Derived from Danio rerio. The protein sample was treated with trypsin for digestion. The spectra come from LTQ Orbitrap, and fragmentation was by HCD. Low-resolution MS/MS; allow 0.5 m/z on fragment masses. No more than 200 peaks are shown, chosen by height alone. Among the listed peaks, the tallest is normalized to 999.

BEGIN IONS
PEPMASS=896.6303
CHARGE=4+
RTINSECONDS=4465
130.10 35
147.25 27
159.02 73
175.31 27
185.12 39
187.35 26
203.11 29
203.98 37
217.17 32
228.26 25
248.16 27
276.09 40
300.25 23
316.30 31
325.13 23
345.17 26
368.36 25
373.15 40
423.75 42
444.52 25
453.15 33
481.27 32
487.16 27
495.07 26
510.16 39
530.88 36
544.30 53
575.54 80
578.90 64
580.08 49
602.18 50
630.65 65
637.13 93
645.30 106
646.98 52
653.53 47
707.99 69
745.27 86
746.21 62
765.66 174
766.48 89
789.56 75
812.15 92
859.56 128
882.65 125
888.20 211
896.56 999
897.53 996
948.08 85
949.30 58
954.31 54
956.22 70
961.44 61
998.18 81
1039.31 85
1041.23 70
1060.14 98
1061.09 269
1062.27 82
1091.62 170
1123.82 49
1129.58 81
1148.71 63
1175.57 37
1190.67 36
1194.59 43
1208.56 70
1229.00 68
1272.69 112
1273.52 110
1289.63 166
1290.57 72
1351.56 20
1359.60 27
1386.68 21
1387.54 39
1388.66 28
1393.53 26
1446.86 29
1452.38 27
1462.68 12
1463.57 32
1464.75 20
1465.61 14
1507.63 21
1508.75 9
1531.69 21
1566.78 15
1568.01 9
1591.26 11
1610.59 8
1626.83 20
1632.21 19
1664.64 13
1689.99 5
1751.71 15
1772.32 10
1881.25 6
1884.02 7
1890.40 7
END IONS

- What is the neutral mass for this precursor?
  3582.492 Da, found by subtracting 1.00728 from the m/z and multiplying the difference by 4.

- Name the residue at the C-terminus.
  Lysine (K).

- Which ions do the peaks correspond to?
  y1 +K	147.25
y2 +T	248.16
y3^2+ +T	175.31
y9^2+	530.88
y10 +D	1175.57
y11 +P	1272.69
y11^2+	637.13
y12 +D	1387.54
y15^2+ +SEC[Carbamidomethyl]	882.65
y16^2+ +M	948.08
y17^2+ +T	998.18
y19^2+ +GE	1091.62
y20^3+ +L	765.66
b4	481.27
b6 +YT	745.27
b6^2+	373.15
b8 +GG	859.56
b9^2+ +L	487.16
b10^2+ +D	544.30
b12 +SD	1289.63
b12^2+	645.30
b16	1689.99
y1-NH3	130.10
y11 isotope	1273.52
b12 isotope	1290.57
y12 isotope	1388.66

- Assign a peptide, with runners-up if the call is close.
  1. IEHTYTGGLDSDLGETMSEC[Carbamidomethyl]DPDGPLM[Oxidation]C[Carbamidomethyl]HTTK - high, 99%

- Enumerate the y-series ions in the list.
  y1, y2, y3, y9, y10, y11, y12, y15, y16, y17, y19 and y20.